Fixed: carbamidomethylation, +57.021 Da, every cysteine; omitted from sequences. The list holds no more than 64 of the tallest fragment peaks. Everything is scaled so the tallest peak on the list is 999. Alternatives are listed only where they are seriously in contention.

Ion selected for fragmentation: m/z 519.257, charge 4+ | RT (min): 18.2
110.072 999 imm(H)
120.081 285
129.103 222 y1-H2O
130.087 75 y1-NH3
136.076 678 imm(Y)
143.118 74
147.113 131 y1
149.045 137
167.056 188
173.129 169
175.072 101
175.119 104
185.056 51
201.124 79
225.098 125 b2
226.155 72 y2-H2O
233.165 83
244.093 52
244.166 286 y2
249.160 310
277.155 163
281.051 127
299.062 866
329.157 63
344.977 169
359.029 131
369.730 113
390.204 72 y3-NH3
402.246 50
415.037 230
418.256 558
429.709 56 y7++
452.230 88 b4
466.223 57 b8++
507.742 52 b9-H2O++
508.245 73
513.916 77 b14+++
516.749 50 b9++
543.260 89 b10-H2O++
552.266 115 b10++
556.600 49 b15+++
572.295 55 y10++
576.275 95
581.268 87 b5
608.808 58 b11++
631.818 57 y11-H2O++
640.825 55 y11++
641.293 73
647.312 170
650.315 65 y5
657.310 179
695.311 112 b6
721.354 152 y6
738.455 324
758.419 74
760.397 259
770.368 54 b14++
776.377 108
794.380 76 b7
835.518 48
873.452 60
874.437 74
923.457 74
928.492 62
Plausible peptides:
  HSLNENVHTALHADQYPK, high, 99%
Modified residues: none
Theoretical neutral mass: 2073.0028 Da
Bond coverage: 15 of 17
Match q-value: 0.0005
Neutral mass: 2072.999 Da
Order taken from the database: H1-S2, L3-N4

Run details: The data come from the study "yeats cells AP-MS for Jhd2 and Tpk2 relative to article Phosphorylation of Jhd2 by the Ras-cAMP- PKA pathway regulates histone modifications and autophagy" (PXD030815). Origin (species): Saccharomyces cerevisiae. Experimental condition: material: affinity-purified protein complexes from cell lysate; medium: YPD rich medium; time: grown to OD600 1.0; extract: anti-FLAG or IgG bead affinity purification, on-bead trypsin digest. The peptides result from digestion with trypsin. These are HCD spectra acquired on Q Exactive HF.